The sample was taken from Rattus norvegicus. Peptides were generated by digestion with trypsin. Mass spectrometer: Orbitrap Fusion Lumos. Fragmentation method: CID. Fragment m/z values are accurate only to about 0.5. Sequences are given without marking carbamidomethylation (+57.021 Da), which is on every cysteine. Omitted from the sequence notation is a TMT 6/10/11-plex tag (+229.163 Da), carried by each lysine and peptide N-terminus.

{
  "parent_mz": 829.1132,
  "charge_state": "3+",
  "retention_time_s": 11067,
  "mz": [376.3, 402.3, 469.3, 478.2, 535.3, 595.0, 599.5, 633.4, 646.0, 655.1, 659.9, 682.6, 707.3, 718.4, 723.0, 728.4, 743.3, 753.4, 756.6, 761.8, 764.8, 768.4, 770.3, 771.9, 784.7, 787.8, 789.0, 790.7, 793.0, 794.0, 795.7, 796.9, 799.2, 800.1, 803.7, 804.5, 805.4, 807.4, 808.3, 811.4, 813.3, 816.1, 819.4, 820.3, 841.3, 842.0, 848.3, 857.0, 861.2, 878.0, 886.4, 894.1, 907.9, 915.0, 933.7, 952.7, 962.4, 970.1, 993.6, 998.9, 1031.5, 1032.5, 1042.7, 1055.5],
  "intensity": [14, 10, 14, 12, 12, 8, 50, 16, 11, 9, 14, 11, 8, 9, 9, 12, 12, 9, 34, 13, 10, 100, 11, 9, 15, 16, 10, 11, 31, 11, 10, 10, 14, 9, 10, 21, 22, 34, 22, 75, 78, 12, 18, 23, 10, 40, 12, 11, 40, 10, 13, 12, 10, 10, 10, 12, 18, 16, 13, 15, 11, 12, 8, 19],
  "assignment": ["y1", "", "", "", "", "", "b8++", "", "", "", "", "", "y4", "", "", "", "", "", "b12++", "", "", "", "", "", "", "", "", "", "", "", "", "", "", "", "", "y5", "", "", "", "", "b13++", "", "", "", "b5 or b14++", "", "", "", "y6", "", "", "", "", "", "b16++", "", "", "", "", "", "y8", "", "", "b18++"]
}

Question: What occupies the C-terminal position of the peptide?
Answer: Lysine [K].

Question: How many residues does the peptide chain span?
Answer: It contains 19 residues.

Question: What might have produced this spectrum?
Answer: VLDHFNIEISGGLGPSEDK
Probability correct: 99%

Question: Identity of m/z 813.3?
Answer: Peak at m/z 813.3, assigned b13++: the first 13 residues (VLDHFNIEISGGL), charge 2+.